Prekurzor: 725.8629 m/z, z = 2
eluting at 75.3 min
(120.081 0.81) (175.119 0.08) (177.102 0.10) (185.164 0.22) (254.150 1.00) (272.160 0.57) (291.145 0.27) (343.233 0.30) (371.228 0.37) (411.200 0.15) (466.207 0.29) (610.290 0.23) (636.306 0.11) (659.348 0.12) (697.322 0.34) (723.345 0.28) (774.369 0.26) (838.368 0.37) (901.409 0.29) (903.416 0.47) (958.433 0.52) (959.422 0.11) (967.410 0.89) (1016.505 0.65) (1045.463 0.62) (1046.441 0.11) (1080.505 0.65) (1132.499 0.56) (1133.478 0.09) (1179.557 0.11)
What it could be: {"GTLVIEDSGIGM[+15.9949]SR": "99%"}
Modified residues: oxidation on M12
Calculated mass: 1449.7133 Da
Precursor mass error: -1.4 ppm
Share of listed intensity explained: 54%
Backbone bonds with an ion: 8 of 13
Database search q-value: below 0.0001
Residues the ladder does not order: G1-L3, G9-I10, G11-S13
Fragment matches: 175.119 (y1), 466.207 (y4), 636.306 (y6), 723.345 (y7), 838.368 (y8), 967.410 (y9), 1080.505 (y10), 1179.557 (y11), 272.160 (b3), 371.228 (b4), 659.348 (y7-CH4SO), 774.369 (y8-CH4SO), 903.416 (y9-CH4SO), 254.150 (b3-H2O), 343.233 (a4)

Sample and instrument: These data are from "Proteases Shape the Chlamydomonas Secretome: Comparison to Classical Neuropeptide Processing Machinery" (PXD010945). The sample originates from Chlamydomonas reinhardtii. Sample conditions: material: soluble secretome of mating gametes; extract: SDS-PAGE gel slice, tryptic digest. Proteolytic enzyme: trypsin. Measured on Orbitrap Fusion.